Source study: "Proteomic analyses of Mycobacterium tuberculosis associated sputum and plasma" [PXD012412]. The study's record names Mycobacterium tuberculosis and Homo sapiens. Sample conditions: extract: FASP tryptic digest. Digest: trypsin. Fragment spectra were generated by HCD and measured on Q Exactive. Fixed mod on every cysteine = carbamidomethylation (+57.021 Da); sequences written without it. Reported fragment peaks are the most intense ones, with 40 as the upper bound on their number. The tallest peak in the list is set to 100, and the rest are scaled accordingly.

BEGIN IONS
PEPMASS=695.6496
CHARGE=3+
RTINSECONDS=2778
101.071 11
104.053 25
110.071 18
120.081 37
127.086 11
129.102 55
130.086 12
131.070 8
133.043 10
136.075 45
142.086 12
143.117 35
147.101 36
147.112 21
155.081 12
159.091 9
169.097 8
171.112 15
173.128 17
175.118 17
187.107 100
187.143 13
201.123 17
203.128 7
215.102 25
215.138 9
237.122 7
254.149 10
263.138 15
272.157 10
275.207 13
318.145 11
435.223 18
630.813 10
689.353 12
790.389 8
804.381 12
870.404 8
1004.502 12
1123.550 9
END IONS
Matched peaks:
147.112: y1
275.207: y2
1123.550: y9
630.813: y10²⁺
790.389: y13²⁺
870.404: y14²⁺
215.102: b2
129.102: y1-H2O
130.086: y1-NH3
187.107: a2
318.145: a3
104.053: imm. M
110.071: imm. H
120.081: imm. F
133.043: imm. C(cam)
Likeliest peptide: DVMCTAFHDNEETFLKK (prob. 0.90)
Modifications: only the fixed ones; Chemical formula: C90H137N23O30S2; Mass error: -3.5 ppm; Intensity explained: 49%; Cleavages seen: 7 of 16; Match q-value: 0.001; Organism: Homo sapiens; Cleavage: one end was not made by the enzyme; Order not fixed by the main ion series: D1-V2, T5-F7, D9-L15